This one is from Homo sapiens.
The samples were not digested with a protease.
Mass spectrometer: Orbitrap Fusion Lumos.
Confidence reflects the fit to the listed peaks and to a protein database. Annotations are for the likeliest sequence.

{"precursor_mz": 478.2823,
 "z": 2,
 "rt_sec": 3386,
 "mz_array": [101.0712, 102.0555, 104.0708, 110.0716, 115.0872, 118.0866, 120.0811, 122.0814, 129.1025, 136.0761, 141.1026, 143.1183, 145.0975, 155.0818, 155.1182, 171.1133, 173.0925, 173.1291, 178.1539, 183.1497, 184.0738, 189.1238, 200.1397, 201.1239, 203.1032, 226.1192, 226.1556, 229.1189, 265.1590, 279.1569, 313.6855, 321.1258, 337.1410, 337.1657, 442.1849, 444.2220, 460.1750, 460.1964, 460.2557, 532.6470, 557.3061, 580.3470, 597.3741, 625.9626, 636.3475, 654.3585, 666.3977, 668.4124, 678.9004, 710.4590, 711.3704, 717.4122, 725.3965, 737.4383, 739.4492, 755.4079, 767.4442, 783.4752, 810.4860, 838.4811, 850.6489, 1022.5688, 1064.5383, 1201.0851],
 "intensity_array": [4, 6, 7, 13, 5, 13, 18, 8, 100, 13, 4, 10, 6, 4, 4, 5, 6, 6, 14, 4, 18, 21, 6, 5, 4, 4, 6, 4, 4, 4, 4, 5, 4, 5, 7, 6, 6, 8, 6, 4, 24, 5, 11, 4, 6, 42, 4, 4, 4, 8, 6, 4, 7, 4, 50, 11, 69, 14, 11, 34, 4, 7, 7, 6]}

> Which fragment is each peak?
y1: 118.09
y2: 189.12
y7: 783.48
b2: 173.09
b4: 444.22
b5: 557.31
b5^2: 279.16
b6: 654.36
b7: 767.44
b8: 838.48
y2-H2O: 171.11
b2-H2O: 155.08
b6-H2O: 636.35
a2: 145.10
a7: 739.45
a8: 810.49

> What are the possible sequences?
TADRIPIAV
Estimated probability: 0.99
Not ruled out: -

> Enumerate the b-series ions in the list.
b2, b4, b5, b6, b7 and b8.